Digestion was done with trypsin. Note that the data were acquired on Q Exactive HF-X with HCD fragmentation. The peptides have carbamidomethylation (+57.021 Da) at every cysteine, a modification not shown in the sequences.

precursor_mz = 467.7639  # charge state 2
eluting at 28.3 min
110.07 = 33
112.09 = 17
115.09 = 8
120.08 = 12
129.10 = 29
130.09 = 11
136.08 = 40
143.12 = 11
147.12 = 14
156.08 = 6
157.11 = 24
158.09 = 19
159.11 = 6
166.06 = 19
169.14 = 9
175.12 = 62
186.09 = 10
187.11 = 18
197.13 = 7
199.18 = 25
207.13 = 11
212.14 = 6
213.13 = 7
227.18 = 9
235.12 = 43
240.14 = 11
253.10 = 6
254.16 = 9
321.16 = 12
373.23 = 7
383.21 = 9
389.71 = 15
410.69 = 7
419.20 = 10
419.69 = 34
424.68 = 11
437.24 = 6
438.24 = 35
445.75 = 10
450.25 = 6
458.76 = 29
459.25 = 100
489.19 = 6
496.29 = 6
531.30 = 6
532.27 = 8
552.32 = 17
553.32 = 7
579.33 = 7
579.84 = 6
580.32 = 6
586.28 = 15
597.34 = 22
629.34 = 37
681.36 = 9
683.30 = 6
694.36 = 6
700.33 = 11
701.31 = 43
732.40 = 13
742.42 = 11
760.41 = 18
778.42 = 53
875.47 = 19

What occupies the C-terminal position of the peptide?
Arginine, R.

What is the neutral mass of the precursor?
The value is 933.513 Da, the product of (m/z − 1.00728) and 2.

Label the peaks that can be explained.
112.09  immonium R-NH3
136.08  immonium Y
157.11  y1-H2O
158.09  y1-NH3
175.12  y1
240.14  b4-NH3++
254.16  b2
321.16  y2-NH3
383.21  b3
389.71  y6++
458.76  precursor-H2O++
459.25  precursor-NH3++
496.29  b4
552.32  y4
579.33  b5-H2O
597.34  b5
681.36  y5
760.41  b6
778.42  y6

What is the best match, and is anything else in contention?
RPELTYR - confident, 99%

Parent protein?
Lipid II isoglutaminyl synthase (glutamine-hydrolyzing) subunit MurT (murT, A0A5F0MXP9, Carnobacterium divergens), residues 237 to 243 (shared; other genes: 2).

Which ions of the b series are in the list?
b2, b3, b4, b5 and b6.

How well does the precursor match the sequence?
The calculated m/z is 467.7589, so the error is +10.7 ppm.

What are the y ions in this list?
y1, y4, y5 and y6.